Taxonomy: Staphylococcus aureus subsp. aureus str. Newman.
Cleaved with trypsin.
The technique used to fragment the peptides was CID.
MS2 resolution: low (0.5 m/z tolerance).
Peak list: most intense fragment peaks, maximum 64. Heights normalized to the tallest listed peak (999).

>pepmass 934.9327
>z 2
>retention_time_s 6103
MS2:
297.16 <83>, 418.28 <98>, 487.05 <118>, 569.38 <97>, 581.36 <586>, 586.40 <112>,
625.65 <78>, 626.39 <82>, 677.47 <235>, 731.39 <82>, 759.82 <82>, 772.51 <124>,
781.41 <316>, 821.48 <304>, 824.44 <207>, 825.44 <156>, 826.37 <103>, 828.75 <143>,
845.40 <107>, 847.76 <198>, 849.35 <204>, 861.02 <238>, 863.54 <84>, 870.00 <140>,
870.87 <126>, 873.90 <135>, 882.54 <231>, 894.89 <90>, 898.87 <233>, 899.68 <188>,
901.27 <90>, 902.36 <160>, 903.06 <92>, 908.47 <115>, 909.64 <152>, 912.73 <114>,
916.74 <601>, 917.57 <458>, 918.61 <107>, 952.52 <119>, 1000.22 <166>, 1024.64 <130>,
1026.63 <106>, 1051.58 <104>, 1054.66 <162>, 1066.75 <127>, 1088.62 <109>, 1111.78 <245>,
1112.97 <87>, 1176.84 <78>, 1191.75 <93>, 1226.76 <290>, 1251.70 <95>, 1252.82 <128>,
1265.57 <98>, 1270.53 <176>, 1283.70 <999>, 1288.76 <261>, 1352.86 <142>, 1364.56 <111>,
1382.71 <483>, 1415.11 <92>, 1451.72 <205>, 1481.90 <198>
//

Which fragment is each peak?
y3 = 418.28; y4 = 581.36; y6 = 781.41; y7 = 909.64; y8 = 1024.64; y9 = 1111.78; y10 = 1226.76; y11 = 1283.70; y12 = 1382.71; y13 = 1481.90; y14^2 = 821.48; b5 = 586.40; b8 = 845.40; b10 = 1088.62; b12 = 1288.76; b13 = 1451.72; y5-NH3 = 677.47; b5-NH3 = 569.38; b6-H2O = 625.65; b6-NH3 = 626.39; y9 13C = 1112.97

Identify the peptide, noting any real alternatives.
* NLC(cam)VVGDSDQSIYGWR: confident

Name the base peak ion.
That's y11 at m/z 1283.70, in other words the last 11 residues (GDSDQSIYGWR), charge 1+.

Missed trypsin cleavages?
None were missed.

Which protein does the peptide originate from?
ATP-dependent DNA helicase PcrA (pcrA, P64318), residues 241 to 256.

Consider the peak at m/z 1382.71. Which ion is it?
At m/z 1382.71 the ion is y12, which denotes the last 12 residues (VGDSDQSIYGWR), charge 1+.